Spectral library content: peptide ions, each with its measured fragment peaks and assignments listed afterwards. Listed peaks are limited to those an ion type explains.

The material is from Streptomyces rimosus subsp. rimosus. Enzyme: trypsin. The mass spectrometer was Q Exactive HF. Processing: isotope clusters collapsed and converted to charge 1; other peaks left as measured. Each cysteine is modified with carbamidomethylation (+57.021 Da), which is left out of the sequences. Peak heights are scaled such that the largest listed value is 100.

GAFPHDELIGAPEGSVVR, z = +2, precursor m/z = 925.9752
175.119 40 y1
274.104 13 EGS internal
350.147 15 PHD internal
479.189 14 PHDE internal
592.273 20 PHDEL internal
743.407 41 y7
814.444 15 y8
867.402 21 b8
871.465 100 y9
984.549 47 y10
1097.633 25 y11
1226.678 32 y12
1341.702 44 y13
1478.758 23 y14
1575.816 88 y15
Estimated confidence: 99%